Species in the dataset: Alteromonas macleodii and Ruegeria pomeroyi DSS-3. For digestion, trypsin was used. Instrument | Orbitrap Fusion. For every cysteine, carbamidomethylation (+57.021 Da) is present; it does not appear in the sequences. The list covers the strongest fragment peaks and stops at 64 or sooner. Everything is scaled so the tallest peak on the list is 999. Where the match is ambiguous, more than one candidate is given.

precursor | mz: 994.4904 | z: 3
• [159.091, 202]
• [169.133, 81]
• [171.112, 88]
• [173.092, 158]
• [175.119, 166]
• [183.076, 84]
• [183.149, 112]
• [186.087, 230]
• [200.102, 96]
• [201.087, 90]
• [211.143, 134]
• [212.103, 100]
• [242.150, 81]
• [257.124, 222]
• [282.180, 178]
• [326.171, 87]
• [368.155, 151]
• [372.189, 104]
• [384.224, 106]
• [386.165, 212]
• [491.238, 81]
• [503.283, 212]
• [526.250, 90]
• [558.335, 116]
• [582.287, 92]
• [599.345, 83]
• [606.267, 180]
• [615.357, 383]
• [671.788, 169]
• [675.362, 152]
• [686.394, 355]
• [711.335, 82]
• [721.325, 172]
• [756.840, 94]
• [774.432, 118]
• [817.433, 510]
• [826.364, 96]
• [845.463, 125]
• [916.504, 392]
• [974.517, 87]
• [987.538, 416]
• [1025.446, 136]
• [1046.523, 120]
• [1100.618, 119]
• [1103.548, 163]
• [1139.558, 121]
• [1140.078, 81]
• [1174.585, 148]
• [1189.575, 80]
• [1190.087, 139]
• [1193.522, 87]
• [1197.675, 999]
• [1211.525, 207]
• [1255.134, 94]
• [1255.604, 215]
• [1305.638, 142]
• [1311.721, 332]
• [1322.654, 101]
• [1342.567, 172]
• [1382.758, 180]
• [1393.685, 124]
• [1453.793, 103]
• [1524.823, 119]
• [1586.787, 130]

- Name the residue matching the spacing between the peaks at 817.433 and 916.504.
  Gap of 99.071 observed, consistent with residue mass 99.068 for valine (V).

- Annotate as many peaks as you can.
  - y1, 175.12
- y5, 558.34
- y6, 615.36
- y7, 686.39
- y8, 817.43
- y9, 916.50
- y10, 987.54
- y11, 1100.62
- y12, 1197.68
- y12²⁺, 599.35
- y13, 1311.72
- y14, 1382.76
- y15, 1453.79
- y16, 1524.82
- b2, 201.09
- b4, 386.17
- b6, 582.29
- b7, 711.34
- b10, 1025.45
- b11, 1211.53
- b2-H2O, 183.08
- b4-H2O, 368.16
- b11-H2O, 1193.52
- a2, 173.09
- int(VA), 171.11
- int(PL-CO), 183.15
- int(GQ), 186.09
- int(PL), 211.14
- int(NP), 212.10
- int(VAA), 242.15
- int(AGQ), 257.12
- int(PLA), 282.18
- int(PVE), 326.17
- int(GNVL), 384.22
- int(PVEAE), 526.25
- imm W, 159.09

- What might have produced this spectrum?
  EAGQPVEAENWM[Oxidation]VAAANPLAVMAGGNVLR - 99%

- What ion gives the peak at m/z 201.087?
  Assignment for m/z 201.087: b2, i.e. the first 2 residues (EA), charge 1+.

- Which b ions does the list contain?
  b2, b4, b6, b7, b10 and b11.

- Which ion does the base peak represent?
  The peak at m/z 1197.675 belongs to y12, i.e. the last 12 residues (PLAVMAGGNVLR), charge 1+.

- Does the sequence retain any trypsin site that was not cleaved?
  No site was missed.